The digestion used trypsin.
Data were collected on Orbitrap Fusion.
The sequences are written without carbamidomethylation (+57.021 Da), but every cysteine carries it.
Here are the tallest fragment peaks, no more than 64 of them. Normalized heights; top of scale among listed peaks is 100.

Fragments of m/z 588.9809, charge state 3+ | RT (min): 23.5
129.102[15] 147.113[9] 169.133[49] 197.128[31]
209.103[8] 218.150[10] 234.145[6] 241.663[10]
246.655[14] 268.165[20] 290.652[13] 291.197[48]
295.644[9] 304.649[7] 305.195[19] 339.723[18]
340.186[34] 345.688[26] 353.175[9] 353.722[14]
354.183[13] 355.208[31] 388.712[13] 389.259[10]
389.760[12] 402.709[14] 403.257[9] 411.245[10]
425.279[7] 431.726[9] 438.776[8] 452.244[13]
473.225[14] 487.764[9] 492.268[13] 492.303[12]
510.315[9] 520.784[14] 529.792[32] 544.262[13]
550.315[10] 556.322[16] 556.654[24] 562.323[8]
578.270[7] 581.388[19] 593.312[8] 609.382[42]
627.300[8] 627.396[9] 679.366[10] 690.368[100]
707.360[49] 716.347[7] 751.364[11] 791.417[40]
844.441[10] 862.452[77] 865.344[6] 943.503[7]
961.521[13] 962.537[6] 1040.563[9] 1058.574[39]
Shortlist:
1. RGS[Phospho]KVVPVATPTHHAK - probable, 95%
Chemical formula: C74H126N25O23P | Calculated monoisotopic mass: 1763.9196 Da | Error: +0.7 ppm | Cleavages seen: 11 of 15 | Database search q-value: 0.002 | Neutral mass: 1763.921 Da
Interpreted peaks:
m/z 129.10: y1-H2O+
m/z 147.11: y1+
m/z 169.13: int VP-CO
m/z 197.13: int VP
m/z 209.10: int HA
m/z 218.15: y2+
m/z 268.17: int PVA
m/z 295.64: b5-H2O++
m/z 304.65: b5++
m/z 305.20: b6-H3PO4++
m/z 345.69: y6++
m/z 353.72: b7-H3PO4++
m/z 354.18: b6++
m/z 355.21: y3+
m/z 402.71: b7++
m/z 403.26: b8-H3PO4++
m/z 411.25: b4-H3PO4+
m/z 431.73: y8++
m/z 438.78: b9-H3PO4++
m/z 452.24: b8++
m/z 473.23: int PTHH
m/z 487.76: b9++
m/z 492.27: y4+
m/z 510.32: b5-H3PO4+
m/z 520.78: y10-H2O++
m/z 529.79: y10++
m/z 544.26: int PTHHA
m/z 556.32: parent-H3PO4+++
m/z 556.65: parent-H3PO4+++ isotope
m/z 593.31: y5+
m/z 609.38: b6-H3PO4+
m/z 679.37: a6+
m/z 690.37: y6+
m/z 707.36: b6+
m/z 791.42: y7+
m/z 844.44: y8-H2O+
m/z 862.45: y8+
m/z 943.50: y9-H2O+
m/z 961.52: y9+
m/z 1040.56: y10-H2O+
m/z 1058.57: y10+